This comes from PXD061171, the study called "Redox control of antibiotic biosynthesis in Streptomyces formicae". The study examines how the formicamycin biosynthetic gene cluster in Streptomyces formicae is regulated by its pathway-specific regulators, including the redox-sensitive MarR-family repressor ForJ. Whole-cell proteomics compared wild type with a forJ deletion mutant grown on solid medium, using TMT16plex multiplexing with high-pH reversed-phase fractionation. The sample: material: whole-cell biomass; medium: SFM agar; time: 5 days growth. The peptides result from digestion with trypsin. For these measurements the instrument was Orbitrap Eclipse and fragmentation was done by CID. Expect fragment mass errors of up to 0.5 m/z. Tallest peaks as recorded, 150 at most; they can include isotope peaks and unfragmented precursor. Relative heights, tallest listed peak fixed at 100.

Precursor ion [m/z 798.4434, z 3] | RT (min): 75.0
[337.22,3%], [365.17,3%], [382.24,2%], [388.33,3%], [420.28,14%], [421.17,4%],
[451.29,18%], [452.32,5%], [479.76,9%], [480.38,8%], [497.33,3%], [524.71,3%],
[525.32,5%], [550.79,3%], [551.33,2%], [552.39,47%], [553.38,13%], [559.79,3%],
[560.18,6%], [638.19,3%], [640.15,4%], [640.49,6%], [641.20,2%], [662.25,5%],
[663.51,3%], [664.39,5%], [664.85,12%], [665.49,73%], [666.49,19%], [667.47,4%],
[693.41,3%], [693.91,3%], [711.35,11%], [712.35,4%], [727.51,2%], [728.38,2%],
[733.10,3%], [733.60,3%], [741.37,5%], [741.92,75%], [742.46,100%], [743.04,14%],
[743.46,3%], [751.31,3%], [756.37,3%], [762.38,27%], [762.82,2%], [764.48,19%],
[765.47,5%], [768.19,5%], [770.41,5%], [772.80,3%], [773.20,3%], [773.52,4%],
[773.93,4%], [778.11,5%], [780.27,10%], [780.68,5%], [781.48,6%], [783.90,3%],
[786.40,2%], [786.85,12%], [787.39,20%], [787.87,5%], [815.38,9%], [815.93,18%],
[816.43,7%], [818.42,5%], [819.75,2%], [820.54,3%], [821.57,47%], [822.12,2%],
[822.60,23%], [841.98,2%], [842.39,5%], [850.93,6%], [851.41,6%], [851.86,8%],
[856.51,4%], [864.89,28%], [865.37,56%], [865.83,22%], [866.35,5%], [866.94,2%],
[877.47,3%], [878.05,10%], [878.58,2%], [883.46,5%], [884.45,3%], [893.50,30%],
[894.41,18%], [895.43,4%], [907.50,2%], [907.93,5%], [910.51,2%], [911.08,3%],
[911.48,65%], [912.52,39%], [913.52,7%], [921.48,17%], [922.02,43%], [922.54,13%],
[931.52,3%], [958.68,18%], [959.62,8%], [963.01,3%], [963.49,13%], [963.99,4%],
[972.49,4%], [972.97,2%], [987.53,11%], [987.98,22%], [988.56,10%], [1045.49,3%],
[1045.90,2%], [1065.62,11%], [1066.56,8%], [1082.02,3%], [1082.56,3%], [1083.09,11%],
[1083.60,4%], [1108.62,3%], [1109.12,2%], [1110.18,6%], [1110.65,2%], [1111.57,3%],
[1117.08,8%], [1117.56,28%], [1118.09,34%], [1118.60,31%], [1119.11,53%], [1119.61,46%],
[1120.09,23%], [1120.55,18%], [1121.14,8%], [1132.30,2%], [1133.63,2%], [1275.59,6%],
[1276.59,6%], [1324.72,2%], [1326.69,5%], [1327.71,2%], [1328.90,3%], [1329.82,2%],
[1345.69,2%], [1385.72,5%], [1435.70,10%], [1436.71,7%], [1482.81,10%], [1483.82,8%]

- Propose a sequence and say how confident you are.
  (tmtpro)-DGYASLPGPLC(cam)HGVITK(tmtpro)
P(correct): 0.99

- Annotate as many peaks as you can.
  420.28: b1; 421.17: b1 13C; 451.29: y1; 452.32: y1 13C; 479.76: y6 2+; 552.39: y2; 553.38: y2 13C; 664.85: y9 2+; 665.49: y3; 666.49: y3 13C; 711.35: b4; 712.35: b4 13C; 741.92: y11 2+; 764.48: y4; 765.47: y4 13C; 787.39: b12 2+; 815.38: b13 2+; 821.57: y5; 841.98: y13 2+; 865.37: b14 2+; 893.50: b6-H2O; 894.41: b6-H2O 13C; 911.48: b6; 912.52: b6 13C; 921.48: b15 2+; 958.68: y6; 959.62: y6 13C; 987.98: y16 2+; 1065.62: b8; 1066.56: b8 13C; 1118.60: y7; 1385.72: y10; 1435.70: b11; 1436.71: b11 13C; 1482.81: y11; 1483.82: y11 13C

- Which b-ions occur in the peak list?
  b1, b4, b6, b8, b11, b12, b13, b14 and b15.

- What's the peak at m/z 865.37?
  m/z 865.37 is due to b14 2+, that is, the first 14 residues (DGYASLPGPLCHGV), charge 2+.

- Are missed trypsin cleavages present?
  None were missed.